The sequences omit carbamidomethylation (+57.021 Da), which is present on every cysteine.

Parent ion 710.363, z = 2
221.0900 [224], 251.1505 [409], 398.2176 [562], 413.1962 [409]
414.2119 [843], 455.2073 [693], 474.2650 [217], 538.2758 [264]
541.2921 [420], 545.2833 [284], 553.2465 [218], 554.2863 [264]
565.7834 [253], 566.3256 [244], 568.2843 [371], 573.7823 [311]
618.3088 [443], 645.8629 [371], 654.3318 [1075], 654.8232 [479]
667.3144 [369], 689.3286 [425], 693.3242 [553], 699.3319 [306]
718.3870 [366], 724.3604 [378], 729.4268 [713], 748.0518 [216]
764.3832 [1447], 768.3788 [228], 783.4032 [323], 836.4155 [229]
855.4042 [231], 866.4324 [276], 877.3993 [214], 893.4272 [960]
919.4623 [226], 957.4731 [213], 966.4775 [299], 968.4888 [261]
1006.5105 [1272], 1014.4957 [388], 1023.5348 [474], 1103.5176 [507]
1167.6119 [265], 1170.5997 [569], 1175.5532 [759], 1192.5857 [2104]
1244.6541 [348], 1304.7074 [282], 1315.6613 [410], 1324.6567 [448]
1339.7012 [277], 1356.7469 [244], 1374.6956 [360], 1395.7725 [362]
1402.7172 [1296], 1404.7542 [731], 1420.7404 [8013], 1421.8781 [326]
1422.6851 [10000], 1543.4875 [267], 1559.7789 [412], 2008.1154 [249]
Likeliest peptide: NIWLETHIWHA (80%)
Precursor neutral mass: 1418.711 Da
Marked peaks: [(413.1962, "y3"), (764.3832, "y6"), (893.4272, "y7"), (1006.5105, "y8"), (1192.5857, "y9"), (414.2119, "b3")]

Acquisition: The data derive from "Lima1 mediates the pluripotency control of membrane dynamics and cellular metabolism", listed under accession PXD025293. The sample was sourced from Mus musculus. The peptides come from proteins digested with trypsin. Which instrument? timsTOF Pro. Fragment m/z values are singly charged equivalents where a charge could be assigned, and as recorded otherwise.